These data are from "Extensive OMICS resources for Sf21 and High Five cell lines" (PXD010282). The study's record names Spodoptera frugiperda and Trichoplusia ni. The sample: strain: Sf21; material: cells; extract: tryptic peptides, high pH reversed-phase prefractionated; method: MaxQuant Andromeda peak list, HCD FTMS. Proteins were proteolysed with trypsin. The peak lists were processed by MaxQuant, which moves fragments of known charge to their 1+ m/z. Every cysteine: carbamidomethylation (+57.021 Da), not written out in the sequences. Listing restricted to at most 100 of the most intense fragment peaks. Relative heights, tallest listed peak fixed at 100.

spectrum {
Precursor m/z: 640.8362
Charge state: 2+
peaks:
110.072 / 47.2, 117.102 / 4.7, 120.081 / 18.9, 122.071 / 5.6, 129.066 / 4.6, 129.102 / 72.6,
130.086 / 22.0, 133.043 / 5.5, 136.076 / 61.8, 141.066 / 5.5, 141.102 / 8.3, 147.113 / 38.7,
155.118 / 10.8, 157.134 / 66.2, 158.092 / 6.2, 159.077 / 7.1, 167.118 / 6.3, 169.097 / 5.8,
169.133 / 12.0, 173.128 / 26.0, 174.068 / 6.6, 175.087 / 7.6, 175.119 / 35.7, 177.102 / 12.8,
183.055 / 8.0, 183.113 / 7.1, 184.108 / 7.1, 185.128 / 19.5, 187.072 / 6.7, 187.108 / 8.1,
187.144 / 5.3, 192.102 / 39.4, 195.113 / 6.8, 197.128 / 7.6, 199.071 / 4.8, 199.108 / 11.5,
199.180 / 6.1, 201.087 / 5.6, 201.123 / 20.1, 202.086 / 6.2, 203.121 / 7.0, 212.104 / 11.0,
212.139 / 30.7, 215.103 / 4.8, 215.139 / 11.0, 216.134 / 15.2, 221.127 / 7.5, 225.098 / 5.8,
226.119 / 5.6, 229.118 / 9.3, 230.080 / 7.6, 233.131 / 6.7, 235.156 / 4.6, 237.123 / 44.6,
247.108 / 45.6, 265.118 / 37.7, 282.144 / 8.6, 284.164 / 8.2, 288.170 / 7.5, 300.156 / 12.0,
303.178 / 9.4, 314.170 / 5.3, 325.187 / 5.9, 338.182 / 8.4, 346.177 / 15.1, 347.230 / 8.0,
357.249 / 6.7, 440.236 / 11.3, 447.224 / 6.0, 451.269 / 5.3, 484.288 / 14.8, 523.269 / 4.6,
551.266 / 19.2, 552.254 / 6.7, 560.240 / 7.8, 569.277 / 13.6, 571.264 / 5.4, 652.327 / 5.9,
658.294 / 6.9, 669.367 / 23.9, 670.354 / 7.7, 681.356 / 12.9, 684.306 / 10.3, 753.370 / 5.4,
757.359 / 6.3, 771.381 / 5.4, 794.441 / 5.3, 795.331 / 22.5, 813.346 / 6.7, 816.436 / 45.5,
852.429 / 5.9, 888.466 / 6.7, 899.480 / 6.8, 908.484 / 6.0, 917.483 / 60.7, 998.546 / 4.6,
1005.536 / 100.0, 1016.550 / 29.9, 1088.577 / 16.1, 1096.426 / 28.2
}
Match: YTVTFGQHSIK (almost certain)
Elemental formula: C59H89N15O17
Mass error: +1.4 ppm
Matched intensity: 40%
Precursor neutral mass: 1279.658 Da
Order not fixed by the main ion series: Y1-T2, G6-Q7, S9-I10
Labelled peaks: 129.102 -> y1-H2O | 136.076 -> immonium Y | 917.483 -> y8 | 110.072 -> immonium H | 247.108 -> b2-H2O | 816.436 -> y7 | 237.123 -> a2 | 147.113 -> y1 | 265.118 -> b2 | 1016.550 -> y9 | 669.367 -> y6 | 130.086 -> y1-NH3 | 120.081 -> immonium F | 346.177 -> b3-H2O | 484.288 -> y4 | 338.182 -> int. HSI | 347.230 -> y3 | 899.480 -> y8-H2O | 447.224 -> b4-H2O | 998.546 -> y9-H2O